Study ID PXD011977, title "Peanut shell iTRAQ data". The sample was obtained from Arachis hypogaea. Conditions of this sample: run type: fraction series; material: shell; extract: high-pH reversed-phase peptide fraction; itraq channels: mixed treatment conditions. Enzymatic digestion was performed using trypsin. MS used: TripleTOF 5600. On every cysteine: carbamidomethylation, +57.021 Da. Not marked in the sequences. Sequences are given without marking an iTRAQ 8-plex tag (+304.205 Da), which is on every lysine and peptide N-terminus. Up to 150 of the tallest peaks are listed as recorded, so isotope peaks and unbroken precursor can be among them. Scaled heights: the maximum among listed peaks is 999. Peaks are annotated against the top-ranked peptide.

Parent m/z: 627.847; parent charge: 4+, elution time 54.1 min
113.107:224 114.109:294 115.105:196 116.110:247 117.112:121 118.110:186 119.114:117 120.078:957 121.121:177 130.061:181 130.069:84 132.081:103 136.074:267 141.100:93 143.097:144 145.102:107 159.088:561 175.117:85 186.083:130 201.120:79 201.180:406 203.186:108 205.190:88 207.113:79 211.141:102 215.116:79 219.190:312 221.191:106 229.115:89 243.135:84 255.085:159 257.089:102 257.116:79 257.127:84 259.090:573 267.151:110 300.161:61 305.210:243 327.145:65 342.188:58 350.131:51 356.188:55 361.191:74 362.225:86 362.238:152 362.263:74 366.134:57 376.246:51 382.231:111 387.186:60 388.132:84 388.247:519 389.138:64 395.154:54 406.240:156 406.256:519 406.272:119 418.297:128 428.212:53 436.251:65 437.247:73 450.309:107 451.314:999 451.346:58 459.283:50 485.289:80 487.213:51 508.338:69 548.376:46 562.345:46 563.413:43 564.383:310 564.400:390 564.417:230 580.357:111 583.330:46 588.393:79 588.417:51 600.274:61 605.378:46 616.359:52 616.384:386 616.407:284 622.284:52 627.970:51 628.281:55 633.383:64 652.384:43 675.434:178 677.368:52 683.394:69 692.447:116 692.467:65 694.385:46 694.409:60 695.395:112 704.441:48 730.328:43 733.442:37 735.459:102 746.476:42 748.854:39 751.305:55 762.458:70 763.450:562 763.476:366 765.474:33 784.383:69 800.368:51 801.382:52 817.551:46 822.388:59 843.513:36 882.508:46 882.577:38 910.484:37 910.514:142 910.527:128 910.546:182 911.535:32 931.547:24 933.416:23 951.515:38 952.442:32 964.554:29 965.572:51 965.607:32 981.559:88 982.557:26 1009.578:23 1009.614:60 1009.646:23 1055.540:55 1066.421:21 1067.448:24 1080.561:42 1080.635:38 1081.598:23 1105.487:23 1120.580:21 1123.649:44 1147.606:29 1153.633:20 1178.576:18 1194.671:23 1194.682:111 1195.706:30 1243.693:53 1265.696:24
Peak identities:
- y1, 451.314
- y2, 564.400
- y3, 692.467
- y5, 965.572
- b1, 406.256
- b3, 616.407
- b4, 763.476
- b5, 910.527
- b6, 1009.614
- b7, 1123.649
- b8, 1194.682
- b9, 1265.696
- y3-NH3, 675.434
- a3, 588.393
- int NAA, 257.127
- immonium Y, 136.074
- reporter, 113.107
- reporter, 114.109
- reporter, 115.105
- reporter, 116.110
- reporter, 117.112
- reporter, 118.110
- reporter, 119.114
- reporter, 121.121
- b5 M+1, 911.535
Peptide matches:
* TPIFFVNAAYDSWQIK (confidence 0.99)
Modifications: only the fixed ones
Chemical formula: C106[13C]14H178N26[15N]2O30
Theoretical neutral mass: 2507.3674 Da
Share of listed intensity explained: 29%
Observed mass: 2507.359 Da